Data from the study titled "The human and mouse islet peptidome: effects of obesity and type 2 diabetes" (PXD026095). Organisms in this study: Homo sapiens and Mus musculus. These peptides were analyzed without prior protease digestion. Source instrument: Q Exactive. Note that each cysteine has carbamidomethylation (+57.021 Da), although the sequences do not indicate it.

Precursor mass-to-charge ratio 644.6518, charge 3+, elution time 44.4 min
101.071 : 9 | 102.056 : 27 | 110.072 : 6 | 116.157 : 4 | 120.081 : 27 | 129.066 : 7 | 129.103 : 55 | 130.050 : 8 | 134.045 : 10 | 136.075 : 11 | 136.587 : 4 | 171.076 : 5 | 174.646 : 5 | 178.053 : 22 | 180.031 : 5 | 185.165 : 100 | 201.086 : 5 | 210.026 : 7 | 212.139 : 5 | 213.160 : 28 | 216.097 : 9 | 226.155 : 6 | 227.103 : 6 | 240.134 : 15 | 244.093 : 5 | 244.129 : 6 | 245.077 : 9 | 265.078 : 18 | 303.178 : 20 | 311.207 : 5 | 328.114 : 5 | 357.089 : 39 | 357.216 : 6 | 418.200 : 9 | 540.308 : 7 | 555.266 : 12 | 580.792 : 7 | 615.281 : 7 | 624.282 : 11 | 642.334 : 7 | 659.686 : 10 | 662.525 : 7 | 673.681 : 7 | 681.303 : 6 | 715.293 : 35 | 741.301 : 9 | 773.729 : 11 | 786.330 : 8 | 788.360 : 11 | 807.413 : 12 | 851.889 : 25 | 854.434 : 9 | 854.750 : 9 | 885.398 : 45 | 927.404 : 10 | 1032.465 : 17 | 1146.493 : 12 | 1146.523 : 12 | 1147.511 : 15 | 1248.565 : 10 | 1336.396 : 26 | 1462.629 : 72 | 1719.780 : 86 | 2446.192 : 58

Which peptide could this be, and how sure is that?
IVGSITNTNFGICHDAGR (99%)

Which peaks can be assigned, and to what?
101.071  int. AG-CO
110.072  imm. H
120.081  imm. F
129.066  int. AG
185.165  a2
213.160  b2
216.097  int. TN
244.093  int. DAG
244.129  int. VGS
303.178  y3
357.216  b4
418.200  y4
555.266  y5
615.281  y11-H2O++
624.282  y11++
681.303  y12++
715.293  y6
788.360  y14++
851.889  y16-NH3++
885.398  y8
1032.465  y9
1146.523  y10
1462.629  y13
1719.780  y16

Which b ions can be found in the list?
b2 and b4.